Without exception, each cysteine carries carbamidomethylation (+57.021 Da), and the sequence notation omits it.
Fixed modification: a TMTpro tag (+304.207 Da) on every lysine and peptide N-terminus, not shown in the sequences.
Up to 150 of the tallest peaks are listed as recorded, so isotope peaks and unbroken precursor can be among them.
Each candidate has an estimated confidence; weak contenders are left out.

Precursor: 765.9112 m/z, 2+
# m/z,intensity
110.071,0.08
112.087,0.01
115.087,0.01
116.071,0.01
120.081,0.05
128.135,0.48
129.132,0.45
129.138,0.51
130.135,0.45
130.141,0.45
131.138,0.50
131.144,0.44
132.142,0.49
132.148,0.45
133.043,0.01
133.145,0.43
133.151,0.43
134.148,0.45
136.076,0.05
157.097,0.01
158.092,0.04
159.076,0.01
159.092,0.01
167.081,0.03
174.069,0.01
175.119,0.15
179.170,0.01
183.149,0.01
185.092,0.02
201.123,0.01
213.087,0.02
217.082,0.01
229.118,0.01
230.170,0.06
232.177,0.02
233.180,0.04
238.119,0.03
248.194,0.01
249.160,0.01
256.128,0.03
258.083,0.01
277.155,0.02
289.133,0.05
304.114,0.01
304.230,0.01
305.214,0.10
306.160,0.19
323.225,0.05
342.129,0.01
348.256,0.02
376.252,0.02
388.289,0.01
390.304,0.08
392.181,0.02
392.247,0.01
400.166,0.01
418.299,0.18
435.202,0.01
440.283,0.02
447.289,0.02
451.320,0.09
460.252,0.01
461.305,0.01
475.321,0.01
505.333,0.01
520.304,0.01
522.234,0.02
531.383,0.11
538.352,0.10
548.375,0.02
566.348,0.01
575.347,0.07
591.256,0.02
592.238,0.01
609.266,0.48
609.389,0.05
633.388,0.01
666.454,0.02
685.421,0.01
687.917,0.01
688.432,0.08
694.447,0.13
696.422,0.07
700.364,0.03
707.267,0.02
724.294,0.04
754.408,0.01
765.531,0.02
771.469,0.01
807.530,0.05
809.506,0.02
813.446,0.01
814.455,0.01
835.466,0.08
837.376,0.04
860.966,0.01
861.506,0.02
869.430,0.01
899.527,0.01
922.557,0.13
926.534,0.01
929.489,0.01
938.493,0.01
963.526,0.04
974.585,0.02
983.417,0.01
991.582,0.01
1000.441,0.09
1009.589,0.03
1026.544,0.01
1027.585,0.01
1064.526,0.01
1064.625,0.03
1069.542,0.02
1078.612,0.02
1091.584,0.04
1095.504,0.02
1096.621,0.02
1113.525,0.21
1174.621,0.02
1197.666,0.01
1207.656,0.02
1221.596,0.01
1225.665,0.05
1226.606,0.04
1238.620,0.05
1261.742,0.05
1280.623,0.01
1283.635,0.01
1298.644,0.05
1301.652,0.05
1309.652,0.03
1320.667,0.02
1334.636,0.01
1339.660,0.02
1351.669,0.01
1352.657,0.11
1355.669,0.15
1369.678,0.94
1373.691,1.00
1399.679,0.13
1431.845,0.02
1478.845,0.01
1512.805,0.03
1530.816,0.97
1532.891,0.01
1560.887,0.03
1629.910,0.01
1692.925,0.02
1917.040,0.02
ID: ILYLDSSEMR [0.99]
Modified residues: only the fixed ones | Formula: C61[13C]7H112N14[15N]2O21S | Monoisotopic mass: 1529.8084 Da | Backbone bonds with an ion: 9 of 9 | Source protein: Extended synaptotagmin-1 (Esyt1, Q9Z1X1) | Position in protein: 587-596 | Protein's organism: Rattus norvegicus | Residues whose order the peaks leave open: none
Annotated peaks: 112.087 imm. R-NH3, 128.135 reporter ion, 129.132 reporter ion, 129.138 reporter ion, 130.135 reporter ion, 130.141 reporter ion, 131.138 reporter ion, 131.144 reporter ion, 132.142 reporter ion, 132.148 reporter ion, 133.145 reporter ion, 133.151 reporter ion, 134.148 reporter ion, 136.076 imm. Y, 158.092 y1-NH3, 175.119 y1, 289.133 y2-NH3, 304.114 SSE internal, 305.214 whole tag, 306.160 y2, 390.304 a1, 392.181 YLD internal, 418.299 b1, 435.202 y3, 522.234 y4, 531.383 b2, 591.256 y5-H2O, 592.238 y5-NH3, 609.266 y5, 666.454 a3, 694.447 b3, 707.267 y6-NH3, 724.294 y6, 807.530 b4, 837.376 y7, 922.557 b5, 983.417 y8-NH3, 991.582 b6-H2O, 1000.441 y8, 1009.589 b6, 1078.612 b7-H2O, 1096.621 b7, 1113.525 y9, 1197.666 a8, 1207.656 b8-H2O, 1225.665 b8, 1530.816 precursor

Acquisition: This one is from Rattus norvegicus. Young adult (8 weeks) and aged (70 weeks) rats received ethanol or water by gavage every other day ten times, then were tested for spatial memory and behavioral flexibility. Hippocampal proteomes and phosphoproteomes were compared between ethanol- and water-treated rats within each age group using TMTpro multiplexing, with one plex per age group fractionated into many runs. The sample: material: hippocampus; time: aged (70 weeks old at start); tmt mix: ethanol gavage and water gavage rats; fraction: 6. The enzyme used for digestion was trypsin. Spectrometer: Q Exactive HF.